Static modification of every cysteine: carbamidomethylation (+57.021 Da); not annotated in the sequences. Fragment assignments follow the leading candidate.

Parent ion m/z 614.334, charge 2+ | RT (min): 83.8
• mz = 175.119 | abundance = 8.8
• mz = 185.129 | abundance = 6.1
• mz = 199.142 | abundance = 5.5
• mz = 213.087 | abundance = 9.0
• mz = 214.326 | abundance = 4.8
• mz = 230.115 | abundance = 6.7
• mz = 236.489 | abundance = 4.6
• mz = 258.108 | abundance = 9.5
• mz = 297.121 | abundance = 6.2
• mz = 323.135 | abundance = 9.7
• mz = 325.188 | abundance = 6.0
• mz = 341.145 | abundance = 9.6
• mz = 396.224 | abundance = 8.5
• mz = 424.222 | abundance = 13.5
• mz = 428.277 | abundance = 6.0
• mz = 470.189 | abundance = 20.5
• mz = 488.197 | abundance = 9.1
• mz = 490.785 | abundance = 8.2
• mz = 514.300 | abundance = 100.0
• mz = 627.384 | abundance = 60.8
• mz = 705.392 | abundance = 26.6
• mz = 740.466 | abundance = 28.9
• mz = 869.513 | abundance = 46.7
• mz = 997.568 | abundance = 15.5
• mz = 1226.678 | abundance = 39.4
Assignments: 175.119: y1 +R; 514.300: y4 +PIE; 627.384: y5 +L; 740.466: y6 +L; 869.513: y7 +E; 997.568: y8 +Q; 488.197: b4; 213.087: b2-H2O; 341.145: b3-H2O; 470.189: b4-H2O; 230.115: int TQ; 258.108: int QE
Candidate: ETQELLPIER, 0.99
PTMs: none
Chemical formula: C53H90N14O19
Theoretical neutral mass: 1226.6507 Da
Cleavages seen: 6 of 9

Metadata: This sample is of Salmonella enterica subsp. enterica serovar Typhimurium str. 14028S origin. Experimental condition: strain: 14028s (NCTC 12023); genotype: wild type; material: whole cell lysate; treatment: growth temperature 20 °C; medium: LB medium. Digestion: trypsin. Which instrument? Q Exactive.